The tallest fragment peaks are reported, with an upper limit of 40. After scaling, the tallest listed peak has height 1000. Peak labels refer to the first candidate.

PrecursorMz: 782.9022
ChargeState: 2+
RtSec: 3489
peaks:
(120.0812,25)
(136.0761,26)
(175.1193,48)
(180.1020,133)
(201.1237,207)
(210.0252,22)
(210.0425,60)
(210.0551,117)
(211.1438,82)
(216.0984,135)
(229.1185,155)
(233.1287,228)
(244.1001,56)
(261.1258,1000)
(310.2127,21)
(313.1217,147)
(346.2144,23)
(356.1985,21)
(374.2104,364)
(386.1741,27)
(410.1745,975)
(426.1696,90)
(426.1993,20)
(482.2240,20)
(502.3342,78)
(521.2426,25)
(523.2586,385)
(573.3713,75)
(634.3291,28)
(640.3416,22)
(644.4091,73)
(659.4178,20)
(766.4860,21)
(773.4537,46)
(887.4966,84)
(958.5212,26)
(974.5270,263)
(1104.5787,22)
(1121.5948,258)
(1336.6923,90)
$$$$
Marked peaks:
y1 +R	175.12
y4 +TLL	502.33
y5 +A	573.37
y6 +A	644.41
y7 +E	773.45
y8 +N	887.50
y9 +S	974.53
y10 +F	1121.59
y12 +SQ	1336.69
b2 +DI	229.12
y10-17	1104.58
b4-18	426.20
a2	201.12
immonium F	120.08
Best match: DISQFSNEAATLLR (confidence 99%)
Mods: none
Monoisotopic mass: 1563.7893 Da
Error: +0.4 ppm
Bonds covered: 9 of 13
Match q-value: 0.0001
Measured neutral mass: 1563.790 Da
Order not fixed by the main ion series: D1-I2, S3-Q4, T11-L13

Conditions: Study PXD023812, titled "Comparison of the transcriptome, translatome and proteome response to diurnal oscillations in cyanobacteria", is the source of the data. Sample from Synechocystis sp. PCC 6803 substr. GT-I. Conditions of this sample: strain: PCC 6803 substrain GT-I; material: cells; medium: BG-11; setting: turbidostat photobioreactor, artificial day-night light regime, 7% CO2. Proteins were cut into peptides with trypsin. The measurements used Q Exactive HF as the mass spectrometer and HCD for fragmentation.